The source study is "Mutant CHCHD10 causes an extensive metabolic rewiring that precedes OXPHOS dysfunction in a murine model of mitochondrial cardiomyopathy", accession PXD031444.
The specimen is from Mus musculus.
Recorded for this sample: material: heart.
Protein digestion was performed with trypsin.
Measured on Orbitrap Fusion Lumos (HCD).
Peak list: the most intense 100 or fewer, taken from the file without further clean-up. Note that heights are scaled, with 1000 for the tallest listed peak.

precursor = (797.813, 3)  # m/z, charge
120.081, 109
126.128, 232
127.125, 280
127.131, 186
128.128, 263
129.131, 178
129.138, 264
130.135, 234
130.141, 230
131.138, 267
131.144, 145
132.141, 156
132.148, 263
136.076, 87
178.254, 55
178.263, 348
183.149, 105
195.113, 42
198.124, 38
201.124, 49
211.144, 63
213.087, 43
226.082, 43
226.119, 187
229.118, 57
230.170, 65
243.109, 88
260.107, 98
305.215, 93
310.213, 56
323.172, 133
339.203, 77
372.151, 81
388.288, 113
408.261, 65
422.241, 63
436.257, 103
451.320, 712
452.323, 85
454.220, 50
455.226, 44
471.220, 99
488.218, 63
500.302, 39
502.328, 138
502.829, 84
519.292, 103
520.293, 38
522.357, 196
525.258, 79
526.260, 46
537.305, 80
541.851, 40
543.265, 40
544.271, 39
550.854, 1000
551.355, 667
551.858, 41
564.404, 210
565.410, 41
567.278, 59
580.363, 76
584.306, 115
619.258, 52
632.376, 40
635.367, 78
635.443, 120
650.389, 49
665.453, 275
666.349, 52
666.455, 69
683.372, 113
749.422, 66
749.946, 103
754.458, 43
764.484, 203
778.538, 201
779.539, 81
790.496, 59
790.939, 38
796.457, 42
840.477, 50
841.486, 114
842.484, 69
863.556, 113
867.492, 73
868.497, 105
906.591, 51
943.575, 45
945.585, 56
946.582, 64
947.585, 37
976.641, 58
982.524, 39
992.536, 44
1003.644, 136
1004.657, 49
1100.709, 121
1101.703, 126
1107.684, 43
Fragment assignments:
mz,ion
451.320,y1 +K(tmtpro)
564.404,y2 +I
665.453,y3 +T
778.538,y4 +L
906.591,y5 +Q
1003.644,y6 +P
502.328,y6(2+)
1100.709,y7 +P
550.854,y7(2+)
584.306,b5
683.372,b6 +V
867.492,b8 +LA
982.524,b9 +D
541.851,y7-H2O(2+)
754.458,y11-NH3(2+)
567.278,b5-NH3
666.349,b6-NH3
310.213,int(PLV)
323.172,int(PPQ)
339.203,int(PQL)
372.151,int(NQE)
422.241,int(VPPQ)
436.257,int(PPQL)
471.220,int(VNQE)
537.305,int(PPQLT)
632.376,int(PLVPPQ)
650.389,int(PPQLTI)
305.215,tag ion
126.128,reporter ion
127.125,reporter ion
127.131,reporter ion
128.128,reporter ion
129.131,reporter ion
129.138,reporter ion
130.135,reporter ion
130.141,reporter ion
131.138,reporter ion
131.144,reporter ion
132.141,reporter ion
132.148,reporter ion
452.323,y1 iso1
502.829,y6(2+) iso1
551.355,y7(2+) iso1
551.858,y7(2+) iso2
565.410,y2 iso1
666.455,y3 iso1
779.539,y4 iso1
1101.703,y7 iso1
Putative IDs:
1. LVNQEVLADPLVPPQLTIK(tmtpro) - 0.99
Mods: a TMTpro tag on K19
Bonds covered: 11 of 18
Protein match: NADH-ubiquinone oxidoreductase 75 kDa subunit, mitochondrial (Ndufs1, Q91VD9)
Organism: Mus musculus
Residues the ladder does not order: L1-E5, L7-A8, P10-V12